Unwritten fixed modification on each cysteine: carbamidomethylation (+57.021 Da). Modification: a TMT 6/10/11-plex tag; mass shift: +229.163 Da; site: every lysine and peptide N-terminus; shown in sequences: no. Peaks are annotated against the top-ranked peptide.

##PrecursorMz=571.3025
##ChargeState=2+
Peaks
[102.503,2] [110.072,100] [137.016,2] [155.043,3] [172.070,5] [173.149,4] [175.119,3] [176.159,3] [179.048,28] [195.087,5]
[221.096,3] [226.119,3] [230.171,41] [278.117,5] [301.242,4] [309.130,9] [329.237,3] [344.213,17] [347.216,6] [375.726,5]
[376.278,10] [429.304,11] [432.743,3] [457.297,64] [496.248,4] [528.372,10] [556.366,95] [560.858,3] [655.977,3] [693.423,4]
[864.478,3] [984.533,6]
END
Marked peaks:
- y1 +C, 179.048
- y2 +V, 278.117
- b1 +N, 344.213
- b2 +L, 457.297
- b3 +V, 556.366
- b4 +H, 693.423
- b4++, 347.216
- b5++ +G, 375.726
- b6++ +N, 432.743
- a2, 429.304
- a3, 528.372
- int GN, 172.070
- int HG, 195.087
- int HGN, 309.130
- imm(H), 110.072
- cleaved tag, 230.171
Top hit: NLVHGNVC (confident)
Chemical formula: C45[13C]4H81N14[15N]O14S; Monoisotopic mass: 1140.5913 Da; Precursor mass error: -0.7 ppm; From protein: Non-receptor tyrosine-protein kinase TYK2 (TYK2, P29597); Protein's organism: Homo sapiens; Order not shown by the fragments: none

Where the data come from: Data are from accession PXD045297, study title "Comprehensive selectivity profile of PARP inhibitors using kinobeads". Sample species: Homo sapiens. Digestion protease: trypsin.